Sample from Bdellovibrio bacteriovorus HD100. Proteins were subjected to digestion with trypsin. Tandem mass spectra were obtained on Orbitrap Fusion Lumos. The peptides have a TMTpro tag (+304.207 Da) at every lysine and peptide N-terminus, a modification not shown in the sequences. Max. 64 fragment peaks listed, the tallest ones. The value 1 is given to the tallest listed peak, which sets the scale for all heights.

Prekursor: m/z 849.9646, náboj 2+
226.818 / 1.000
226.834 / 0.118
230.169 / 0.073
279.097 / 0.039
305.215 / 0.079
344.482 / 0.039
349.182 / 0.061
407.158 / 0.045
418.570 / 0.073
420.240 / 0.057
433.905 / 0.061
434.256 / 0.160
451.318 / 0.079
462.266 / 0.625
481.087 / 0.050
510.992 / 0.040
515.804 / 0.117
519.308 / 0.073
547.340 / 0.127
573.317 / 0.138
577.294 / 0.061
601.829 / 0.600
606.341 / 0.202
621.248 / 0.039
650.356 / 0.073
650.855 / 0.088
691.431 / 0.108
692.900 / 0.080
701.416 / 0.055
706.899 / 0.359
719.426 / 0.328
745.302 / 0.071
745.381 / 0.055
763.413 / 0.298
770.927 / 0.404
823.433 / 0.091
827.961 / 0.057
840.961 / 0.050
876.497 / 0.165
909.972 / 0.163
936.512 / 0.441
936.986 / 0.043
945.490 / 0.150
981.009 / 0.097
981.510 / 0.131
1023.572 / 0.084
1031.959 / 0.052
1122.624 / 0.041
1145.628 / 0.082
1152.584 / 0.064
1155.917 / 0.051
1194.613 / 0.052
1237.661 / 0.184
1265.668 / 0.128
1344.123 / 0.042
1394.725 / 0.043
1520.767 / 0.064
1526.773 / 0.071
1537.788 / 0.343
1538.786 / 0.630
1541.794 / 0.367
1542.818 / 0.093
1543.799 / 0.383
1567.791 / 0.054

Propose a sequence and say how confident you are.
1) EITDIFVDISSR: very strong

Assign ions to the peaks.
349.182 is y3 +SSR, 462.266 is y4 +I, 577.294 is y5 +D, 823.433 is y7 +FV, 936.512 is y8 +I, 1152.584 is y10 +TD, 1265.668 is y11 +I, 434.256 is b1 +E, 547.340 is b2 +I, 763.413 is b4 +TD, 876.497 is b5 +I, 1023.572 is b6 +F, 1122.624 is b7 +V, 1237.661 is b8 +D, 840.961 is precursor-H2O(2+), 305.215 is whole tag

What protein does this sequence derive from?
Aminoglycoside phosphotransferase domain-containing protein (Bd0154, Q6MRD4), residues 181 to 192.

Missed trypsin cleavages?
None present.

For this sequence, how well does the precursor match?
A theoretical m/z of 849.9653 puts the error at -0.8 ppm.